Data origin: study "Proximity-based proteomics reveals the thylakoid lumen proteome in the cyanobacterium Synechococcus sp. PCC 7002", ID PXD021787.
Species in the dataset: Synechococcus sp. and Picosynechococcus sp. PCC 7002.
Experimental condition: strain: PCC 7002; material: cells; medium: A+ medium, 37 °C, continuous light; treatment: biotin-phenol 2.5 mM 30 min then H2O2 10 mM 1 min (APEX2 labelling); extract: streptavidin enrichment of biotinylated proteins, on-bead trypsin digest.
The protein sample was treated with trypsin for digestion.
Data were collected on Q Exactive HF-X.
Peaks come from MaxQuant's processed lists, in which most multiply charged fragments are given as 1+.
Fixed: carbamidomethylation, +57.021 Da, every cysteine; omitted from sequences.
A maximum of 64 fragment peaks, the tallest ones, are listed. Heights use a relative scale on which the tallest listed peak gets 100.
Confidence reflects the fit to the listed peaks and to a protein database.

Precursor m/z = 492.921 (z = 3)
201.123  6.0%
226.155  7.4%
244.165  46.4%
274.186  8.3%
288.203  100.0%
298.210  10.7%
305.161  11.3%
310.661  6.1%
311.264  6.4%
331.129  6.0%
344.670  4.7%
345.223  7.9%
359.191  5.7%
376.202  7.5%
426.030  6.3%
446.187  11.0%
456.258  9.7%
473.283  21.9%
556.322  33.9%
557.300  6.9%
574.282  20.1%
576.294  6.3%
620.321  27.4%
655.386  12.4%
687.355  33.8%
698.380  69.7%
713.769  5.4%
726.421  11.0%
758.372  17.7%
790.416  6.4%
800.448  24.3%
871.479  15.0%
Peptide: SKDDLQAVM[Oxidation]QAVR, 0.99
Modifications: oxidation on M9; Chemical formula: C60H105N19O22S; Explained intensity: 30%; Bond coverage: 7 of 12; Residues the ladder does not order: S1-D4, L5-Q6, V12-R13
Ions assigned: y2 at 274.186 | y5(2+) at 310.661 | y3 at 345.223 | b4 at 446.187 | y4-NH3 at 456.258 | y4 at 473.283 | y5-CH4SO at 556.322 | y5 at 620.321 | y6-CH4SO at 655.386 | y7-CH4SO at 726.421 | b7 at 758.372 | y7 at 790.416